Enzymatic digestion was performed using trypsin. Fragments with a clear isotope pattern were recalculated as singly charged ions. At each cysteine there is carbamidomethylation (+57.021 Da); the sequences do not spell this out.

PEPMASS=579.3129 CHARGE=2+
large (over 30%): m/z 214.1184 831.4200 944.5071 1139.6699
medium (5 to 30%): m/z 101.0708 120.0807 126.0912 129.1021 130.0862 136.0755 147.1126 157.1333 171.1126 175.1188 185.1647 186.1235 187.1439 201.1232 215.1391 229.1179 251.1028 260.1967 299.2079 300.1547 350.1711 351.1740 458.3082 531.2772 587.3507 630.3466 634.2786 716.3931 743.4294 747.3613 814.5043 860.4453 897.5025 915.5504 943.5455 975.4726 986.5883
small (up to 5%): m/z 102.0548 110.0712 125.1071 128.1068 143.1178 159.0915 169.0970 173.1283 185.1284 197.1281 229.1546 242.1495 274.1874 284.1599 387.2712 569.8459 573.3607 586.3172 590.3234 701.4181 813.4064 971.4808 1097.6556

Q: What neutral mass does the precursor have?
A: 1156.611 Da, the result of (m/z minus 1.00728) times 2.

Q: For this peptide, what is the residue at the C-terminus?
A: The residue is arginine (R).

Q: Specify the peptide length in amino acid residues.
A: Length: 11 residues.

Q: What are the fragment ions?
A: 175.1188 y1, 274.1874 y2, 387.2712 y3, 458.3082 y4, 587.3507 y5, 716.3931 y6, 831.4200 y7, 944.5071 y8, 214.1184 b3, 813.4064 y7-H2O, 186.1235 a3, 102.0548 imm. E

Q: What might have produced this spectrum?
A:
- GGVIDEEALVR (confidence 99%)

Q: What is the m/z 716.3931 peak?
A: At m/z 716.3931 the ion is y6, which denotes the last 6 residues (EEALVR), charge 1+.

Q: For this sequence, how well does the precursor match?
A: Theoretical m/z = 579.3117, thus error = +2.1 ppm.

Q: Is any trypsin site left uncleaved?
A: None present.

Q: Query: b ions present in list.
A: b3.